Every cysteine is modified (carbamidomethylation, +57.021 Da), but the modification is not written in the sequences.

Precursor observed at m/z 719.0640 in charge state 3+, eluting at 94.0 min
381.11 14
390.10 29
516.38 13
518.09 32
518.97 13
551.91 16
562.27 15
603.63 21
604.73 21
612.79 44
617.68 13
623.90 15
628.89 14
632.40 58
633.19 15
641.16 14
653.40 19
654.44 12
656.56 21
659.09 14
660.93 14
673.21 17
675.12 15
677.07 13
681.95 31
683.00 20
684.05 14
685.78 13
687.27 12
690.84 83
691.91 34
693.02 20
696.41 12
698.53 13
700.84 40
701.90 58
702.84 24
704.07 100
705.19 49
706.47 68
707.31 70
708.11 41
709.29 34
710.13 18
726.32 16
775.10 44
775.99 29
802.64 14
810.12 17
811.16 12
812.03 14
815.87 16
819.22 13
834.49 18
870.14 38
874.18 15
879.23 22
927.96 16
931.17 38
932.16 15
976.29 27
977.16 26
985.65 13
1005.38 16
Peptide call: LATLGAIAVEALTGVAWQDAGK
Conf.: very likely
Modifications: none; Calculated mass: 2154.1685 Da; Error: +0.8 ppm; Cleavages seen: 9 of 21; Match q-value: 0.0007; Peptide ends: one end was not made by the enzyme; Residues whose order the peaks leave open: L1-V9, E10-L12, D19-A20, G21-K22
Peak identities: y4 390.10; y5 518.09; y6 704.07; y7 775.10; y8 874.18; y9 931.17; y13(2+) 673.21; b12(2+) 562.27; b13(2+) 612.79; b14(2+) 641.16; b15(2+) 690.84; b16(2+) 726.32; b17(2+) 819.22; b20(2+) 976.29; b4-H2O 381.11; b14-H2O(2+) 632.40; b15-H2O(2+) 681.95; y5+i 518.97; y6+i 705.19; y7+i 775.99; y9+i 932.16

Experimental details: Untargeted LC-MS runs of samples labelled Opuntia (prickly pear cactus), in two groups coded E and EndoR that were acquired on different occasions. Protease: trypsin. Tandem mass spectra were obtained by CID. Fragment m/z values are accurate only to about 0.5.